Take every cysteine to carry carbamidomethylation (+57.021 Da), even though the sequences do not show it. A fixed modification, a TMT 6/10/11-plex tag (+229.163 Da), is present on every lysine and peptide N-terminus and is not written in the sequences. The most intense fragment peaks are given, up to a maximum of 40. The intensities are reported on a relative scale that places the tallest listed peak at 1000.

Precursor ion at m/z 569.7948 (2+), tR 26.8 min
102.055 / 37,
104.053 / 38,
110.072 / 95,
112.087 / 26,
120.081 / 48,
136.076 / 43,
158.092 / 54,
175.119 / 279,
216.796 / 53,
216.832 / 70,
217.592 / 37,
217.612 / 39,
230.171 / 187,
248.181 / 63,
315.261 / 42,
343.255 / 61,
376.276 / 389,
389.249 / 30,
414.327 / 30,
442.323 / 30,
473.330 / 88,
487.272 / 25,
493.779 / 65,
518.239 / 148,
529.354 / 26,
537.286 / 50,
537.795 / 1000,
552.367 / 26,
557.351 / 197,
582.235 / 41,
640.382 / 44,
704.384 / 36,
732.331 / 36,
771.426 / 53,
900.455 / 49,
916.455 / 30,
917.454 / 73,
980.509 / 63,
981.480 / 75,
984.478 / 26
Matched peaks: 175.12 y1, 582.24 y4, 343.26 b1, 442.32 b2, 557.35 b3, 704.38 b4, 158.09 y1-NH3, 518.24 y4-CH4SO, 732.33 y6-CH4SO, 771.43 b5-CH4SO, 315.26 a1, 414.33 a2, 529.35 a3, 537.80 prec-CH4SO++, 102.06 immonium E, 104.05 immonium M, 112.09 immonium R-NH3, 230.17 cleaved tag
Proposed peptides:
- LVDM[+15.9949]MER (confidence 95%)
Mods: oxidation on M4
Theoretical neutral mass: 1137.5725 Da
Error: +2.2 ppm
Matched intensity: 61%
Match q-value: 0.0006

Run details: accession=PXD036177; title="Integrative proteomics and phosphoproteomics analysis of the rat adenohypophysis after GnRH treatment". In terms of species, the sample is from Rattus norvegicus. Experimental condition: material: adenohypophysis; multiplexed conditions: negative control and GnRH (gonadorelin) treated. The protease here was trypsin. Instrument = Q Exactive HF; fragmentation = HCD.